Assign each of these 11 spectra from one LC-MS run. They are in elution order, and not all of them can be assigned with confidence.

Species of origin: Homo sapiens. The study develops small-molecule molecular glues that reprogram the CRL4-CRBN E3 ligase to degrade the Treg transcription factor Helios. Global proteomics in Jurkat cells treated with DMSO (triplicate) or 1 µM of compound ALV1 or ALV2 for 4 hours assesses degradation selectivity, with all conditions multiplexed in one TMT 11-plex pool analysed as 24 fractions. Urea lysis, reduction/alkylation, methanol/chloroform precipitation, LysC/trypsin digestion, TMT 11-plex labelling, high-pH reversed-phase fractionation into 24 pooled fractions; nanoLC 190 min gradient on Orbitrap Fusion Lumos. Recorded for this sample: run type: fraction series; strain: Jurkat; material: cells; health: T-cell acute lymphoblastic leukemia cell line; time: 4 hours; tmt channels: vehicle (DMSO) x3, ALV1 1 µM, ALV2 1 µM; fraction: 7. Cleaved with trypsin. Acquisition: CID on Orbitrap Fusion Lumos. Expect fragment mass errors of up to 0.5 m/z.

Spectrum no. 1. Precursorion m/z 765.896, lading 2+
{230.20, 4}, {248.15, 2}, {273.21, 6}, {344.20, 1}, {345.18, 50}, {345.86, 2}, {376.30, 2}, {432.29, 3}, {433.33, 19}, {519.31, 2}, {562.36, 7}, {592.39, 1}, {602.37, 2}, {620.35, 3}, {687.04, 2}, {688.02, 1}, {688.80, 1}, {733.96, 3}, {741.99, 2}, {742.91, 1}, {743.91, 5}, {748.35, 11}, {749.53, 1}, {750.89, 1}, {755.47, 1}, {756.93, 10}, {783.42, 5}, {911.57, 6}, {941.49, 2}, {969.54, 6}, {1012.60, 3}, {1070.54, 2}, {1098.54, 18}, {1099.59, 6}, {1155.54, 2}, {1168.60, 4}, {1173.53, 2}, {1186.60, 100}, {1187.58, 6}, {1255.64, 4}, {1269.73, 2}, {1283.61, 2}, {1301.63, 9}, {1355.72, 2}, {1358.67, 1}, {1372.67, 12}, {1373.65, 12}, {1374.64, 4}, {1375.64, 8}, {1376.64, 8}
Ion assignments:
- b1, 345.18
- y1, 376.30
- b2, 432.29
- y2, 433.33
- b3, 519.31
- y3, 562.36
- b4-H2O, 602.37
- b4, 620.35
- y4, 748.35
- y4 isotope, 749.53
- prec-H2O++, 756.93
- b5, 783.42
- y5, 911.57
- b6, 969.54
- y6, 1012.60
- b7, 1098.54
- b8, 1155.54
- y8-H2O, 1168.60
- y8, 1186.60
- y8 isotope, 1187.58
Proposed peptide: [TMT6plex]-N[Deamidated]SSTYWEGK[TMT6plex] (prob. 98%)
Molecular formula: C63[13C]8H105N13[15N]2O22
Observed mass: 1529.777 Da

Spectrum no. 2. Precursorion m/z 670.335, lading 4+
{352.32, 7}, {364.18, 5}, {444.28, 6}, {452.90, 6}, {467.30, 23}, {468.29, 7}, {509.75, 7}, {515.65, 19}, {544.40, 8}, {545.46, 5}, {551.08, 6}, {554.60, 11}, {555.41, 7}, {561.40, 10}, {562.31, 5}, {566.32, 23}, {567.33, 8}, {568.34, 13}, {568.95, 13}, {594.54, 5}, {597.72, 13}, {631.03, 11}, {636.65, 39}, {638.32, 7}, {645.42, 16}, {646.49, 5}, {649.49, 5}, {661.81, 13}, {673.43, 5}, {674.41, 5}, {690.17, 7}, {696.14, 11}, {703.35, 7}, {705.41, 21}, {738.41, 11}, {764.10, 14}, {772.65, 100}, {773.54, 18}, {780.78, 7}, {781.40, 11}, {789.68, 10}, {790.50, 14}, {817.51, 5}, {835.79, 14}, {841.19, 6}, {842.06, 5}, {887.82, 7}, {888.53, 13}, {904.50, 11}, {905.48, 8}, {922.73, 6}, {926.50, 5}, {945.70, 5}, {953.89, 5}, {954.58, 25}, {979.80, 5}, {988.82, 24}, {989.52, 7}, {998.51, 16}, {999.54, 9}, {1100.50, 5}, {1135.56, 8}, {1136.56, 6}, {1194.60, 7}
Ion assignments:
- y5++, 352.32
- y7++, 452.90
- y3, 467.30
- y3 isotope, 468.29
- y13+++, 515.65
- b3, 544.40
- y4, 566.32
- y4 isotope, 567.33
- b8++, 568.34
- y10++, 594.54
- y16+++, 636.65
- a4, 645.42
- b4, 673.43
- y5, 703.35
- b17+++, 705.41
- y13++, 772.65
- y6, 817.51
- b20+++, 835.79
- y14++, 841.19
- y7, 904.50
- b16++, 988.82
- b7, 998.51
- b7 isotope, 999.54
- b8, 1135.56
- b8 isotope, 1136.56
Proposed peptide: [TMT6plex]-ISNEVPEHPC[Carbamidomethyl]VSPVSNHVYER (prob. 99%)
Molecular formula: C113[13C]4H181N32[15N]O37S
Observed mass: 2677.311 Da

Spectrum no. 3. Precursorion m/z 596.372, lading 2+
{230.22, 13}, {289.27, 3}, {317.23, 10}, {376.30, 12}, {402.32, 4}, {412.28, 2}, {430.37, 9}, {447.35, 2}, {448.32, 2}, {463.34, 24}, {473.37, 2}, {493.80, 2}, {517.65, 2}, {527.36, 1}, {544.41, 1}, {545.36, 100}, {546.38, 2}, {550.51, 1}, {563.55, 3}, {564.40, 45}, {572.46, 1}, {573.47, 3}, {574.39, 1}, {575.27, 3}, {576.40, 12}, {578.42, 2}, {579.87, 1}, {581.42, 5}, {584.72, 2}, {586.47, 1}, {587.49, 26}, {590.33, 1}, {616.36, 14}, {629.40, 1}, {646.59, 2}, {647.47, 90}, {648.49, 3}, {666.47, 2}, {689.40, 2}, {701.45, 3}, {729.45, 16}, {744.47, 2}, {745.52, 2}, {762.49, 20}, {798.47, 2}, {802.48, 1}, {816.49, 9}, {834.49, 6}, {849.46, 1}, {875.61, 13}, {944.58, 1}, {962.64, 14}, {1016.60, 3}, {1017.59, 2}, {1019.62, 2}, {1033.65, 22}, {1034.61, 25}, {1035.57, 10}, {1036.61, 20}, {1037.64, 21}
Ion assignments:
- a1, 289.27
- b1, 317.23
- y1, 376.30
- a2, 402.32
- b2, 430.37
- y2, 463.34
- b3, 545.36
- b3 isotope, 546.38
- y3, 576.40
- prec-H2O++, 587.49
- b4, 616.36
- y4, 647.47
- y4 isotope, 648.49
- a5, 701.45
- b5, 729.45
- y5-H2O, 744.47
- y5, 762.49
- b6-H2O, 798.47
- b6, 816.49
- y6, 875.61
Proposed peptide: [TMT6plex]-SLDALSK[TMT6plex] (prob. 99%)
Molecular formula: C47[13C]8H96N10[15N]2O16
Observed mass: 1190.729 Da

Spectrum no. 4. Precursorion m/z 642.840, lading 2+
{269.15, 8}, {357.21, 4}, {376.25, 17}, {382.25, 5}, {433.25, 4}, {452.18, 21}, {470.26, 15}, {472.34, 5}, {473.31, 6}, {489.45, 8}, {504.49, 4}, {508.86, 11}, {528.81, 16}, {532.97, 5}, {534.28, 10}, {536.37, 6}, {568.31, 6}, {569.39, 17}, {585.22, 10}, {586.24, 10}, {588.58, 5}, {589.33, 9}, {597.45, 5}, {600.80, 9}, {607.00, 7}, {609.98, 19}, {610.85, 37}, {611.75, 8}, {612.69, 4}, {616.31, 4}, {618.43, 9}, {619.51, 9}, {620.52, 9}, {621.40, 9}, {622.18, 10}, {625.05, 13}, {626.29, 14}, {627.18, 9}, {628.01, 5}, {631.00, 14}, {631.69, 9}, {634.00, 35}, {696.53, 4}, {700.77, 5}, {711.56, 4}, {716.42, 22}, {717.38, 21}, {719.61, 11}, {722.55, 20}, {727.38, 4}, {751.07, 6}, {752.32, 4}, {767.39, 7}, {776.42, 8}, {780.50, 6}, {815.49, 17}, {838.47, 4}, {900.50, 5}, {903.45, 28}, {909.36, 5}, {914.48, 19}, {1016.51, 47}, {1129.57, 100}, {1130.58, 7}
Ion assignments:
- y2, 269.15
- y3, 382.25
- y4, 568.31
- b3, 589.33
- prec-H2O++, 634.00
- y5, 696.53
- y6, 767.39
- b5, 903.45
- b6, 1016.51
- b7, 1129.57
- b7 isotope, 1130.58
Proposed peptide: [TMT6plex]-QC[Carbamidomethyl]AQWLIH (prob. 99%)
Molecular formula: C55[13C]4H90N15[15N]O14S
Observed mass: 1283.665 Da

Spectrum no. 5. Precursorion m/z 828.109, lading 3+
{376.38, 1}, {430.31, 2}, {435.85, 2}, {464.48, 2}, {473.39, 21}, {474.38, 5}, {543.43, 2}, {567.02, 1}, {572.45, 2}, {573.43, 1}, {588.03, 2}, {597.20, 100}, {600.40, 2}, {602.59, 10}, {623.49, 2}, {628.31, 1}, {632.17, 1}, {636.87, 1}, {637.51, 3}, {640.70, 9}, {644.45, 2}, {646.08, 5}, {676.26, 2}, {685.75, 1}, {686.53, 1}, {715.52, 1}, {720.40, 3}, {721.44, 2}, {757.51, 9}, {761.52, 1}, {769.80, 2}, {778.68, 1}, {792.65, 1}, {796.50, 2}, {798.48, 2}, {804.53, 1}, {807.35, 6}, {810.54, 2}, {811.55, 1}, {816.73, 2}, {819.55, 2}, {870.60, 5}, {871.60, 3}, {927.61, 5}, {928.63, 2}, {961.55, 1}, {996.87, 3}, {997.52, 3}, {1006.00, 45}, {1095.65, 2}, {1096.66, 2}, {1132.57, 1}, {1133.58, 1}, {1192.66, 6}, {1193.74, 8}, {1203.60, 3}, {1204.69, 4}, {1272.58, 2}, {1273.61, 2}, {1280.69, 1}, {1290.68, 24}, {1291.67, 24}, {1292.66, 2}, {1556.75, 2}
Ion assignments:
- a2, 430.31
- y7++, 464.48
- y2, 473.39
- y2 isotope, 474.38
- y3, 572.45
- y10++, 597.20
- b9++, 602.59
- y11++, 640.70
- b10++, 646.08
- y6, 870.60
- y6 isotope, 871.60
- y7, 927.61
- y7 isotope, 928.63
- y10, 1192.66
- b9, 1203.60
- b10-NH3, 1273.61
- b10, 1290.68
- b10 isotope, 1291.67
Proposed peptide: [TMT6plex]-N[Deamidated]LFNNQGNASPPAGPSNVPK[TMT6plex] (prob. 35%) / [TMT6plex]-NLFNN[Deamidated]QGNASPPAGPSNVPK[TMT6plex] (prob. 25%) / [TMT6plex]-NLFN[Deamidated]NQGNASPPAGPSNVPK[TMT6plex] (prob. 25%) / [TMT6plex]-NLFNNQ[Deamidated]GNASPPAGPSNVPK[TMT6plex] (prob. 5%)
Observed mass: 2481.305 Da

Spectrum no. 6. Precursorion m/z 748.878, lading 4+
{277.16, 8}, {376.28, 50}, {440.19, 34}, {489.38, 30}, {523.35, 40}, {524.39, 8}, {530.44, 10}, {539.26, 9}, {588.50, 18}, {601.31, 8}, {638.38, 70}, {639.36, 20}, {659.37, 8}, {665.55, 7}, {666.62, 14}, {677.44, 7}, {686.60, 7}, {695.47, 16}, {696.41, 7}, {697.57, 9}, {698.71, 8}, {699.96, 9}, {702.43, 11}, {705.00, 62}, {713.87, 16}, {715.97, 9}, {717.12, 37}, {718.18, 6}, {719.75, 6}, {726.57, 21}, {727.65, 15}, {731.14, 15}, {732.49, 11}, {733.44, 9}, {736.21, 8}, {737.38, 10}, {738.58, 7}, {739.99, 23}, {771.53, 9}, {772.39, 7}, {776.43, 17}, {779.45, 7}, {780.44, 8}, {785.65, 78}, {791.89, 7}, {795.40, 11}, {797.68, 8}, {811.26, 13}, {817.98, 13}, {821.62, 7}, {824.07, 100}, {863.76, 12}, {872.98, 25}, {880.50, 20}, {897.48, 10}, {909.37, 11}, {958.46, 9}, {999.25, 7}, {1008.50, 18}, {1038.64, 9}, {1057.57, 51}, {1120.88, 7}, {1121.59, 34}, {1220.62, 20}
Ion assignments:
- y1, 376.28
- y2, 523.35
- y2 isotope, 524.39
- y3, 638.38
- y3 isotope, 639.36
- b4, 659.37
- b16+++, 666.62
- b17+++, 705.00
- b19+++, 785.65
- b12++ or y12++, 811.26
- b20+++, 824.07
- b21+++, 872.98
- y5, 880.50
- b16++, 999.25
- b18++, 1120.88
Proposed peptide: [TMT6plex]-NTVDLVTTC[Carbamidomethyl]HIHSSSDDEIDFK[TMT6plex] isolated at M+1 (prob. 80%) / another sequence or form (prob. 20%)
Observed mass: 2991.483 Da (M+1 peak)

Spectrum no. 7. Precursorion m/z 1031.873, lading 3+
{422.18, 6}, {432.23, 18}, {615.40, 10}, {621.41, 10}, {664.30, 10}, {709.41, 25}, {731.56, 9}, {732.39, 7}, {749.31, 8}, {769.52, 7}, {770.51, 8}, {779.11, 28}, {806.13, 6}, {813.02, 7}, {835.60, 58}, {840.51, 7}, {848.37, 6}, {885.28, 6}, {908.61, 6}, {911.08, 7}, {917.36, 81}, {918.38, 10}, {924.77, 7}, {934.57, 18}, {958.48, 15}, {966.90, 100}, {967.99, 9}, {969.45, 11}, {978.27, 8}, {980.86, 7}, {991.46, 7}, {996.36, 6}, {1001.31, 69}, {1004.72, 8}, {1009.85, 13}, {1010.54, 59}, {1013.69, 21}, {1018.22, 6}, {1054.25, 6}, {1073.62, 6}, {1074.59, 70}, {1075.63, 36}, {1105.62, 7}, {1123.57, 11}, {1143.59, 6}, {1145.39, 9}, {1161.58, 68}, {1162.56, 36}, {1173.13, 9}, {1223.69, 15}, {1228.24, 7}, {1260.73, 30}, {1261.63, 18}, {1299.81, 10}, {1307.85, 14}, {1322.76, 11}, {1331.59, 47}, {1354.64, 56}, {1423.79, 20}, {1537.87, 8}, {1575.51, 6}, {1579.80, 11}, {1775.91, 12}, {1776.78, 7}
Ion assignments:
- b2, 432.23
- y4, 621.41
- b11++, 664.30
- y5, 749.31
- b14++, 779.11
- b15++, 835.60
- y6, 848.37
- b16++, 917.36
- b17++, 966.90
- b18++, 1009.85
- y8, 1074.59
- y8 isotope, 1075.63
- y9-H2O, 1143.59
- y9, 1161.58
- y9 isotope, 1162.56
- y10, 1260.73
- y10 isotope, 1261.63
- b24-H2O++, 1299.81
- y24++, 1331.59
- y11, 1423.79
Proposed peptide: [TMT6plex]-SDPSGHLTGM[Oxidation]VGTALYVSPEVQGSTK[TMT6plex] isolated at M+1 (prob. 90%)
Molecular formula: C128[13C]8H220N32[15N]2O45S
Observed mass: 3092.597 Da (M+1 peak)

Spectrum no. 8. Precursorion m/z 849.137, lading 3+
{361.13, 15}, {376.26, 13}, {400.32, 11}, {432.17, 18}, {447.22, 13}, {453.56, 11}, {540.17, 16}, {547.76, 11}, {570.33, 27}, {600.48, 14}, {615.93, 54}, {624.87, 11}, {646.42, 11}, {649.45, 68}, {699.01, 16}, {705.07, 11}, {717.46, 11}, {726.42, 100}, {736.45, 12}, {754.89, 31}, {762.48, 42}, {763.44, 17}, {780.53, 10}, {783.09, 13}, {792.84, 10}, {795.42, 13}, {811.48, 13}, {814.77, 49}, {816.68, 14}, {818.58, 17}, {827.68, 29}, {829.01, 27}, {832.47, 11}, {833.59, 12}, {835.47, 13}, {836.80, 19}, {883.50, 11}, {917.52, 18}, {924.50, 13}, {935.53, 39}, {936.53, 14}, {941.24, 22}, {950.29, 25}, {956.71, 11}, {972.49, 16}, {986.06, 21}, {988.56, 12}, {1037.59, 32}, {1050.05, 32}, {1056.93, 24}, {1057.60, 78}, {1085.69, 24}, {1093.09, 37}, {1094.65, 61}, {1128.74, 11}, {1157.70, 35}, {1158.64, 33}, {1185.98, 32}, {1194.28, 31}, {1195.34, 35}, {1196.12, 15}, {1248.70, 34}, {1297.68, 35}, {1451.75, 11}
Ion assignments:
- b2, 400.32
- y6, 570.33
- b12-H2O++, 615.93
- b12++, 624.87
- y13++, 649.45
- y15-H2O++, 717.46
- y15++, 726.42
- y16++, 754.89
- y8, 780.53
- y17++, 811.48
- b7-H2O, 835.47
- b17++, 883.50
- b8, 924.50
- b19++ or y10-H2O, 988.56
- b9, 1037.59
- b10, 1094.65
- b23-H2O++, 1128.74
- b24++, 1185.98
- b12, 1248.70
- y13, 1297.68
- y15, 1451.75
Proposed peptide: [TMT6plex]-GLPPTASALGPGPPPPEPLPGSGPR (prob. 90%)
Molecular formula: C113[13C]4H186N29[15N]O33
Observed mass: 2544.389 Da

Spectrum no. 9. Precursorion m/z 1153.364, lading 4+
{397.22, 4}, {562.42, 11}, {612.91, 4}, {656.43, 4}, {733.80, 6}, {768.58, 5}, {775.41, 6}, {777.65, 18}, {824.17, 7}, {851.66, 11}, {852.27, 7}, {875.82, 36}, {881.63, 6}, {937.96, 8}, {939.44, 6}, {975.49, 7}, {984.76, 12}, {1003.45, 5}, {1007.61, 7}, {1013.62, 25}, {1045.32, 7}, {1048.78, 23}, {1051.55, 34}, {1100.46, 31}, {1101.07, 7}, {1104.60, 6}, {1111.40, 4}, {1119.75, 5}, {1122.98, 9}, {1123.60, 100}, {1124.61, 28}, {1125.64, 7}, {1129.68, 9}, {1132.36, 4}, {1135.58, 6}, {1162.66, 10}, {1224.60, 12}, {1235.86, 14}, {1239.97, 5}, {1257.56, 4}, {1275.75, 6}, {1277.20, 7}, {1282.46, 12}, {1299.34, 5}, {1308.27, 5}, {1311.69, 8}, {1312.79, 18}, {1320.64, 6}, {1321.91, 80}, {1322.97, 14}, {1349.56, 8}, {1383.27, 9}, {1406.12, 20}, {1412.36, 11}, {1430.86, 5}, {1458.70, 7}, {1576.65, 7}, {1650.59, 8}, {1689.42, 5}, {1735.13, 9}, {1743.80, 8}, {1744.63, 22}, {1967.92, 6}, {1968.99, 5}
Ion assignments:
- b11++, 777.65
- b13++, 875.82
- b25+++, 937.96
- y7, 939.44
- y17++, 984.76
- b17++, 1048.78
- b28+++, 1051.55
- b29+++, 1100.46
- b6-H2O, 1104.60
- y9, 1123.60
- y9 isotope, 1124.61
- b30+++, 1129.68
- y10, 1224.60
- b21++, 1235.86
- y23++, 1257.56
- b22-H2O++, 1277.20
- b35+++, 1282.46
- y11, 1311.69
- b23-H2O++, 1312.79
- b23++, 1321.91
- b37+++, 1349.56
- b38+++, 1383.27
- b25++, 1406.12
- b39+++, 1412.36
- y27++, 1430.86
- y12, 1458.70
- b28++, 1576.65
- b31-H2O++, 1735.13
- y34++, 1744.63
- y17, 1967.92
- y17 isotope, 1968.99
Proposed peptide: [TMT6plex]-K[TMT6plex]PHTSLTTAASPVSTSAGGIM[Oxidation]TAPAIDIFSTPSSSNSTSK[TMT6plex] isolated at M+1 (prob. 99%)
Molecular formula: C190[13C]12H333N48[15N]3O68S
Observed mass: 4609.427 Da (M+1 peak)

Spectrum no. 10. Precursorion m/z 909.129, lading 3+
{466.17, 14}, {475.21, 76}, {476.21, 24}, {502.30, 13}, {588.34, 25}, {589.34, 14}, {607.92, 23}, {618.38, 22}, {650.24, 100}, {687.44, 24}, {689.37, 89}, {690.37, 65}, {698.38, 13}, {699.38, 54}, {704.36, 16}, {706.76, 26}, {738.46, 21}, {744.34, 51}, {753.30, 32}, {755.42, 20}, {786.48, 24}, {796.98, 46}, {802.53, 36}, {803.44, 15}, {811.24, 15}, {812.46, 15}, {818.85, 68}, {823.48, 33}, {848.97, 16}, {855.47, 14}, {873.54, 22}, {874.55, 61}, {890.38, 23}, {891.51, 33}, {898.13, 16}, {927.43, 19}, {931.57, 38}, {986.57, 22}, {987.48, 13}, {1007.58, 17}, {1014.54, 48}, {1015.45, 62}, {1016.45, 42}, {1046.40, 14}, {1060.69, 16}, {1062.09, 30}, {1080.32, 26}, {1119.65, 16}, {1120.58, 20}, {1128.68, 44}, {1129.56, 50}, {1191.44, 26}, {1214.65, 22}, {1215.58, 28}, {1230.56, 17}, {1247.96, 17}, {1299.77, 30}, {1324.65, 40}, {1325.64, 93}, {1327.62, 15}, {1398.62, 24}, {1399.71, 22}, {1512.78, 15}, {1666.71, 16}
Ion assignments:
- y11++, 607.92
- y5, 618.38
- b5, 687.44
- y6-NH3, 738.46
- y6, 755.42
- b6, 786.48
- b7-H2O, 855.47
- b7, 873.54
- y8, 927.43
- b8, 986.57
- b8 isotope, 987.48
- y9, 1014.54
- y23++ or b21++, 1191.44
- y11, 1214.65
- b10, 1230.56
- b22++, 1247.96
- b11, 1299.77
- y12, 1327.62
- b12, 1398.62
- b12 isotope, 1399.71
Proposed peptide: [TMT6plex]-DGVADVSIEDS[Dehydrated]VISLSGDHC[Carbamidomethyl]IIGR (prob. 65%) / [TMT6plex]-DGVADVSIED[Dehydrated]SVISLSGDHC[Carbamidomethyl]IIGR (prob. 15%) / [TMT6plex]-DGVADVSIE[Dehydrated]DSVISLSGDHC[Carbamidomethyl]IIGR (prob. 5%)
Observed mass: 2724.365 Da

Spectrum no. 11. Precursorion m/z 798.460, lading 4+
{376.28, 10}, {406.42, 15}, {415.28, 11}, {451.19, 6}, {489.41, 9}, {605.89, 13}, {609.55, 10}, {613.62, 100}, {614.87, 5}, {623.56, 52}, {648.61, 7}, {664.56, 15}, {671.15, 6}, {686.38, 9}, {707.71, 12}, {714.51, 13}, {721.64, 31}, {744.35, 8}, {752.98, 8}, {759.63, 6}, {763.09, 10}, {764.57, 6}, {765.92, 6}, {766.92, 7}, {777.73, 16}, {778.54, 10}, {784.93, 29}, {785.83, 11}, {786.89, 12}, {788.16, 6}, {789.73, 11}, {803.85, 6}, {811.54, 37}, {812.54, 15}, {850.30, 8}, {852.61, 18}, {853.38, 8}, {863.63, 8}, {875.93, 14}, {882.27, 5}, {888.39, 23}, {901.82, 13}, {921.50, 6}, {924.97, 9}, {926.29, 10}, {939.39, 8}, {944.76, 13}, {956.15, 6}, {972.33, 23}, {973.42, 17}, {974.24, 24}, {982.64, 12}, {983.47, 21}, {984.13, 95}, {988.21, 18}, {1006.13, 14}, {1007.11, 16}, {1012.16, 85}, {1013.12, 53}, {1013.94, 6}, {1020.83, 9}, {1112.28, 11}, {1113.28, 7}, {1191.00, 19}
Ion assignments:
- y1, 376.28
- y5++, 406.42
- y2, 489.41
- y7++, 613.62
- b7++, 623.56
- y8++, 671.15
- y4, 714.51
- b9++, 721.64
- y5, 811.54
- y5 isotope, 812.54
- b11++, 852.61
- y11++, 875.93
- b6, 888.39
- b18+++, 901.82
- y12++, 924.97
- b12++, 926.29
- b19+++, 939.39
- b13++, 983.47
- b14++, 1012.16
- b15++, 1191.00
Proposed peptide: [TMT6plex]-MMEN[Ammonia-loss]GIK[TMT6plex]PVYVFDGK[TMT6plex]PPQLK[TMT6plex] (prob. 65%) / another sequence or form (prob. 35%)
Observed mass: 3189.811 Da